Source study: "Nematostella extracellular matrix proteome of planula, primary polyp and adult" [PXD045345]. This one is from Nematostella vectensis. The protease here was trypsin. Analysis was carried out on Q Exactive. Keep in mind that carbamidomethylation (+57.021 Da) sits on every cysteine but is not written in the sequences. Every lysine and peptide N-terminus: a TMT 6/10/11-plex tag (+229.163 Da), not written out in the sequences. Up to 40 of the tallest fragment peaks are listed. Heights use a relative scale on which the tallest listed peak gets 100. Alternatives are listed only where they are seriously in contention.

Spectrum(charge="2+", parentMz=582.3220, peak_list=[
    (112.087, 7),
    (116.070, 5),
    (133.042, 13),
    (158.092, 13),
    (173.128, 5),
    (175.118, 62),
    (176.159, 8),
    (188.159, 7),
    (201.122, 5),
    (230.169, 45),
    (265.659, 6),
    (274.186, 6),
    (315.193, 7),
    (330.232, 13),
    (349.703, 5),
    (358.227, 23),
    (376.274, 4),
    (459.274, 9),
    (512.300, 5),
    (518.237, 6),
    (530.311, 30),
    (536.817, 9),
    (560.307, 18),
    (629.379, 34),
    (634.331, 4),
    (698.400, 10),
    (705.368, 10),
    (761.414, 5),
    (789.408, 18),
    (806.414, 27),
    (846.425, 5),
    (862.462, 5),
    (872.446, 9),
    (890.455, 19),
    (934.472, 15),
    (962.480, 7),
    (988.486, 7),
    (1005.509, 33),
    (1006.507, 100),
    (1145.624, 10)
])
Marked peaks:
- y1 +R, 175.118
- y2 +V, 274.186
- y5 +VCT, 634.331
- y6 +A, 705.368
- y7 +T, 806.414
- b1 +Q, 358.227
- b2 +T, 459.274
- b3 +A, 530.311
- b4 +V, 629.379
- b5 +C, 789.408
- b6 +T, 890.455
- y1-NH3, 158.092
- y4-NH3, 518.237
- b3-H2O, 512.300
- b6-H2O, 872.446
- a1, 330.232
- a5, 761.414
- a6, 862.462
- internal TV-CO, 173.128
- internal TV, 201.122
- immonium R-NH3, 112.087
- immonium C(cam), 133.042
- whole tag, 230.169
Assignment: QTAVCTVR, probability 0.99
PTMs: only the fixed ones | Elemental formula: C45[13C]4H87N14[15N]O15S | Mass error: -3.2 ppm | Matched intensity: 59% | Backbone bonds with an ion: 7 of 7 | From protein: Uncharacterized protein (NEMVEDRAFT_v1g92068, A7RSV2)